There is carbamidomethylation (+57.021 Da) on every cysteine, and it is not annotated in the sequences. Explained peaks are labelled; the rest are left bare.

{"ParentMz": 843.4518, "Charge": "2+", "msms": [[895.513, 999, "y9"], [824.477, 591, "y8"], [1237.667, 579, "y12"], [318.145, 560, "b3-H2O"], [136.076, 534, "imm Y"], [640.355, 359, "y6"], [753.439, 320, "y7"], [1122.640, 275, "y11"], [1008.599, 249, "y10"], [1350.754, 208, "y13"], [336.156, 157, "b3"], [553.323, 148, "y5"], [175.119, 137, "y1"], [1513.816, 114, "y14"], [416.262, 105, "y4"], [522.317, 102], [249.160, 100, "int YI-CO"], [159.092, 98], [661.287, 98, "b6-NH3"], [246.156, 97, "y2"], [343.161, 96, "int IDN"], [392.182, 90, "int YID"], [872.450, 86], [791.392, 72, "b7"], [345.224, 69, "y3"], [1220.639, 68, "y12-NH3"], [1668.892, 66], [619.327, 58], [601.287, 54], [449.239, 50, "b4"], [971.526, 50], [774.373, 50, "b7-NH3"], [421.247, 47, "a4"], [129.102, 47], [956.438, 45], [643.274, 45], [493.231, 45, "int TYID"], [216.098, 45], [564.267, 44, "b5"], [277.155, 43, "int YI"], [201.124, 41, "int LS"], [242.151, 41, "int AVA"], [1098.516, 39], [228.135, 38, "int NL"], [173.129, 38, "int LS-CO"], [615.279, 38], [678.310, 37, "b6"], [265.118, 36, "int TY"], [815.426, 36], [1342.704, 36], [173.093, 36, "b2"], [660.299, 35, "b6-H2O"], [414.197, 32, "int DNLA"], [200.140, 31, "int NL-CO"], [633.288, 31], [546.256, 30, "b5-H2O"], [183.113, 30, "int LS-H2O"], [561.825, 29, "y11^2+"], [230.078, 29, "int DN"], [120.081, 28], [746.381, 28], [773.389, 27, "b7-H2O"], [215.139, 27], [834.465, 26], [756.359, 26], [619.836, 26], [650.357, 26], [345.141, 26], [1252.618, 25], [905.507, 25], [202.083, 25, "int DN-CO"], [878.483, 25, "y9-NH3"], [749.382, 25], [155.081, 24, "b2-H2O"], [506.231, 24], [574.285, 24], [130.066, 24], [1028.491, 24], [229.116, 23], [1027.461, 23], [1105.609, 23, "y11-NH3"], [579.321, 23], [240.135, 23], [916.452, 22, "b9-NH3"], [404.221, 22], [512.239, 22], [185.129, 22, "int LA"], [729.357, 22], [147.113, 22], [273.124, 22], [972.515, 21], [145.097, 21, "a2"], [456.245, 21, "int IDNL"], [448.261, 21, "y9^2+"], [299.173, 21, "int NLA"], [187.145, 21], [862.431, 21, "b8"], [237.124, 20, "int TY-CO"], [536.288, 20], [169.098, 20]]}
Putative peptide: ATYIDNLAALSHAVAR, 0.99
Mods: none | Precursor mass error: -0.4 ppm | Share of listed intensity explained: 82% | Protein match: nitric oxide dioxygenase (SMACR_05696, A0A8S8ZP45) | Residues: 66-81 | Cleavage: one end was not made by the enzyme | Order taken from the database: A1-T2

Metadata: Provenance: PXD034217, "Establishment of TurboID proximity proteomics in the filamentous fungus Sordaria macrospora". Origin (species): Sordaria macrospora. Sample conditions: material: mycelium; medium: Sordaria Westergaard's medium with 50 nM biotin and 40 mg/L arginine; time: 4 days growth; treatment: biotin boost 10 µM, 30 min; extract: biotin affinity purification (Strep-Tactin). For digestion, trypsin was used. Data were collected on Q Exactive HF. Multiply charged fragments may be listed at their singly charged m/z, since the data were charge-deconvoluted.